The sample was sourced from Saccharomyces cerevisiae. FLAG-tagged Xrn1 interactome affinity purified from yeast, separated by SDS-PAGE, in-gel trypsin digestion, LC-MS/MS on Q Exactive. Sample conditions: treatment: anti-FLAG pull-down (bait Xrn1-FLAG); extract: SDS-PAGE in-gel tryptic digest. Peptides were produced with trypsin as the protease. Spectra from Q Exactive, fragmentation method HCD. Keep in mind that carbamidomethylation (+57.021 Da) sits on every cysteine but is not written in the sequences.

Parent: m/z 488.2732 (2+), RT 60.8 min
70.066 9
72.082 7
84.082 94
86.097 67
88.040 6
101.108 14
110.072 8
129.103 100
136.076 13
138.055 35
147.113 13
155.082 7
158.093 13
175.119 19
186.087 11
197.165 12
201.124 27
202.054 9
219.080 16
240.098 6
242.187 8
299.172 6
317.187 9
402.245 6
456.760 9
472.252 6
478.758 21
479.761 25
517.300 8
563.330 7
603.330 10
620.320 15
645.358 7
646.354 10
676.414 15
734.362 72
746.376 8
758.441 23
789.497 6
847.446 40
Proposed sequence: KLNMSNIR (prob. 99%)
Modified residues: none
Precursor mass error: -1.3 ppm
Bonds covered: 5 of 7
Source protein: RNA polymerase-associated protein RTF1 (RTF1, P53064)
Protein positions: 460-467
Organism: Saccharomyces cerevisiae
Measured neutral mass: 974.532 Da
Residues whose order the peaks leave open: M4-S5, N6-I7
Ion assignments:
70.066 9 unknown
72.082 7 unknown
84.082 94 immonium K-NH3
86.097 67 immonium L/I
88.040 6 unknown
101.108 14 a1
110.072 8 unknown
129.103 100 unknown
136.076 13 unknown
138.055 35 unknown
147.113 13 unknown
155.082 7 unknown
158.093 13 y1-NH3
175.119 19 y1
186.087 11 unknown
197.165 12 unknown
201.124 27 unknown
202.054 9 unknown
219.080 16 unknown
240.098 6 unknown
242.187 8 b2
299.172 6 unknown
317.187 9 unknown
402.245 6 y3
456.760 9 unknown
472.252 6 y4-NH3
478.758 21 unknown
479.761 25 precursor-NH3++
517.300 8 unknown
563.330 7 unknown
603.330 10 unknown
620.320 15 y5
645.358 7 unknown
646.354 10 unknown
676.414 15 unknown
734.362 72 y6
746.376 8 unknown
758.441 23 unknown
789.497 6 unknown
847.446 40 y7